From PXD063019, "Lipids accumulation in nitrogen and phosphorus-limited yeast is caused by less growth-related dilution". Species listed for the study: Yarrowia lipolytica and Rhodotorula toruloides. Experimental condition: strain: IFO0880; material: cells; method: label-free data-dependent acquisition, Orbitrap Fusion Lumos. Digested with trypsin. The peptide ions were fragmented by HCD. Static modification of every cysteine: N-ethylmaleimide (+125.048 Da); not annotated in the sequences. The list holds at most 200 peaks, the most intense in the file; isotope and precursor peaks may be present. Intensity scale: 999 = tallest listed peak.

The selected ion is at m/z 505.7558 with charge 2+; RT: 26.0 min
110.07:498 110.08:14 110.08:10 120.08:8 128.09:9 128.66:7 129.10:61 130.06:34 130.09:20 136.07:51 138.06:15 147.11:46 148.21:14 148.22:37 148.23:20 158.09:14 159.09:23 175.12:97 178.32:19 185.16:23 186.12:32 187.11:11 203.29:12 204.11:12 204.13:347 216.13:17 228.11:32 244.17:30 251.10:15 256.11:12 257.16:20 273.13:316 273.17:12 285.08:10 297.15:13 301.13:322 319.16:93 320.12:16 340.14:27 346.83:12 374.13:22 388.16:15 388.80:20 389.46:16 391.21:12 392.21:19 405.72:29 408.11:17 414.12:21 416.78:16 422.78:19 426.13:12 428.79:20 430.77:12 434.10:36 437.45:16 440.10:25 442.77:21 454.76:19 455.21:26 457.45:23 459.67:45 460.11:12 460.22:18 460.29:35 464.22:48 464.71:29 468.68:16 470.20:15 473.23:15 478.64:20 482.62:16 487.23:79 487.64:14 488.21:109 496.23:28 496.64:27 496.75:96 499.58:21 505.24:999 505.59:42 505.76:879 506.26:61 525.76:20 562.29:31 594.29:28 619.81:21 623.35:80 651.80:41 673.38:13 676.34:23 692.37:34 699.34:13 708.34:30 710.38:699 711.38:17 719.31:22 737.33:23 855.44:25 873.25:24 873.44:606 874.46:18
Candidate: HYSYSVVR
Confidence in the match: 99%
Molecular formula: C46H67N13O13
Error: -1.1 ppm
Explained intensity: 55%
Bonds covered: 6 of 7
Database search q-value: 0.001
Observed mass: 1009.497 Da
Termini: one end was not made by the enzyme
Order taken from the database: S5-V6
Peak assignments: 175.12: y1 | 460.29: y4 | 623.35: y5 | 710.38: y6 | 873.44: y7 | 301.13: b2 | 388.16: b3 | 737.33: b6 | 158.09: y1-NH3 | 257.16: y2-NH3 | 692.37: y6-H2O | 855.44: y7-H2O | 719.31: b6-H2O | 273.13: a2 | 496.75: precursor-H2O++ | 505.76: precursor++ | 187.11: internal SV | 251.10: internal YS | 110.07: H immonium | 136.07: Y immonium | 506.26: precursor++ isotope | 711.38: y6 isotope